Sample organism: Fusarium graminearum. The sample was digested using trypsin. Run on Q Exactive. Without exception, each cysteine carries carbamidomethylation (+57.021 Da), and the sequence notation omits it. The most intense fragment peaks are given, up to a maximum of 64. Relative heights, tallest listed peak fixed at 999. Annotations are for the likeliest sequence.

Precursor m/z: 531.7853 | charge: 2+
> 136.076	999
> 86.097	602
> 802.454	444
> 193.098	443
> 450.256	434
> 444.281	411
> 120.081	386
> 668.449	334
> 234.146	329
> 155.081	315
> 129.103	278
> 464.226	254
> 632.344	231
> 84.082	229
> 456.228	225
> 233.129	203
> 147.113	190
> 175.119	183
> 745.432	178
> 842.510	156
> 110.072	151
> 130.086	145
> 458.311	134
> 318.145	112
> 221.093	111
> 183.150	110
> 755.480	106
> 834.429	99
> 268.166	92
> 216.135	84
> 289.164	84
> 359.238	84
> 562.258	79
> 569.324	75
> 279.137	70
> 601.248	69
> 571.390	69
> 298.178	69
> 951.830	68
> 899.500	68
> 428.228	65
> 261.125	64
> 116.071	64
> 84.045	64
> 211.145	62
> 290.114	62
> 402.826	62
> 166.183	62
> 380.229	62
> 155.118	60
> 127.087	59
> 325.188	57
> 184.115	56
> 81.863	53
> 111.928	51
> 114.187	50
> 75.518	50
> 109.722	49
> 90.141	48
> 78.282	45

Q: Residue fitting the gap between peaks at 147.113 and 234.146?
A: Gap: 87.033 | Match: serine (S) | Residue mass: 87.032

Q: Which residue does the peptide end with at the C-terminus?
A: Lysine, written K.

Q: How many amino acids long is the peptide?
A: 10 residues.

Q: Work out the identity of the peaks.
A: 84.082 imm K-NH3, 86.097 imm L/I, 127.087 internal PG-CO, 129.103 y1-H2O, 130.086 y1-NH3, 136.076 imm Y, 147.113 y1, 155.081 internal PG, 183.150 internal PI-CO, 211.145 internal PI, 216.135 y2-H2O, 233.129 a2, 234.146 y2, 261.125 b2, 268.166 internal PGL, 298.178 internal PIS, 318.145 b3, 325.188 internal PGLG, 444.281 y4, 450.256 y9++, 456.228 internal PGLGM, 632.344 y6, 745.432 y7, 802.454 y8, 899.500 y9

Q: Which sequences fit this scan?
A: YPGLGMPISK (secure, 99%)
Probable second peptide in the scan: GYSSPIVALR (2+, m/z 531.80): 175.119 y1, 221.093 b2, 359.238 y3, 458.311 y4, 571.390 y5, 668.449 y6, 755.480 y7, 842.510 y8